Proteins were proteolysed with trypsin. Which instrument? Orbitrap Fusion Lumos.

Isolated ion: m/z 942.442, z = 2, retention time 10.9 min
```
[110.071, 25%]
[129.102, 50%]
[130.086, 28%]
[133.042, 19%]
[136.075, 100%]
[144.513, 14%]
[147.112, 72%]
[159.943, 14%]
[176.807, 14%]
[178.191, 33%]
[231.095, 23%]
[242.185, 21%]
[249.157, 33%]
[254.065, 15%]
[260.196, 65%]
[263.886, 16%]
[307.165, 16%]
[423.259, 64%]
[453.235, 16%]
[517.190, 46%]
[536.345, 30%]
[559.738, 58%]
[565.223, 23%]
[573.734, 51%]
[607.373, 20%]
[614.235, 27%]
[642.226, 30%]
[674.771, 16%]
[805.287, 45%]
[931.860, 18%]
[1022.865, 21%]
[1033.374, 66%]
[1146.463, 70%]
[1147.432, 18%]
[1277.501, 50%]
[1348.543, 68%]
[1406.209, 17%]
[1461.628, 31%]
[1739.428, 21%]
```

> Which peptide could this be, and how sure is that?
1) TEC[+57.0215]NHYNNIMALYLK	0.99

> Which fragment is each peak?
imm H at 110.071; y1-H2O at 129.102; y1-NH3 at 130.086; imm C(cam) at 133.042; imm Y at 136.075; y1 at 147.112; b2 at 231.095; y2-H2O at 242.185; y2 at 260.196; y3 at 423.259; b8++ at 517.190; y4 at 536.345; b9-NH3++ at 565.223; b9++ at 573.734; y5 at 607.373; a5 at 614.235; b5 at 642.226; b11++ at 674.771; b6 at 805.287; b8 at 1033.374; b9 at 1146.463; b10 at 1277.501; b11 at 1348.543; b12 at 1461.628

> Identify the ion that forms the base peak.
The ion imm Y accounts for m/z 136.075: the immonium ion of tyrosine.

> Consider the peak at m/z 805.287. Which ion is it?
m/z 805.287 corresponds to b6, i.e. the first 6 residues (TECNHY), charge 1+.

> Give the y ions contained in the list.
y1, y2, y3, y4 and y5.